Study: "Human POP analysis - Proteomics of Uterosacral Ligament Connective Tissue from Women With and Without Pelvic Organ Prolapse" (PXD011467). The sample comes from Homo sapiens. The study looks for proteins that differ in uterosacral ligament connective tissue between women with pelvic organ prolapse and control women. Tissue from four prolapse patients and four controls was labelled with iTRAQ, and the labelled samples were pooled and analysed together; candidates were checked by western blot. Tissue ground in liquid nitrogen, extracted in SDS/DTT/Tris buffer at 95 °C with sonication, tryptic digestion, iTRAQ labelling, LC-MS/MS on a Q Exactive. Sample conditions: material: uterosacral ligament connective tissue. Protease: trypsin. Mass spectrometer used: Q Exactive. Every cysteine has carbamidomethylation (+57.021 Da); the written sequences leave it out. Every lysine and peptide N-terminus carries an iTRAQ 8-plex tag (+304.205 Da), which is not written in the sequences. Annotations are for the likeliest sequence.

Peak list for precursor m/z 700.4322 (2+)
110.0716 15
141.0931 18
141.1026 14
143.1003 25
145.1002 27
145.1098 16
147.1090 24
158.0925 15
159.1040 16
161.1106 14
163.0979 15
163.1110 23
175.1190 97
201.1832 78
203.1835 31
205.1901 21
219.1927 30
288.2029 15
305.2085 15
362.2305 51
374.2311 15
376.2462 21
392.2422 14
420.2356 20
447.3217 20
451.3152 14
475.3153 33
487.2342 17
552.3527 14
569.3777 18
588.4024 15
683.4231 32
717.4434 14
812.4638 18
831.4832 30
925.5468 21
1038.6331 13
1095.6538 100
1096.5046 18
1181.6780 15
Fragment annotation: 175.1190 [y1] | 288.2029 [y2] | 569.3777 [y5] | 683.4231 [y6] | 812.4638 [y7] | 925.5468 [y8] | 1038.6331 [y9] | 362.2305 [b1] | 475.3153 [b2] | 588.4024 [b3] | 717.4434 [b4] | 831.4832 [b5] | 158.0925 [y1-NH3] | 552.3527 [y5-NH3] | 447.3217 [a2]
Proposed peptide: GLIENPALLR [99%]
Mass error: -0.2 ppm; Bonds covered: 7 of 9; Protein match: NADH dehydrogenase [ubiquinone] 1 beta subcomplex subunit 4 (NDUFB4, O95168); Species: Homo sapiens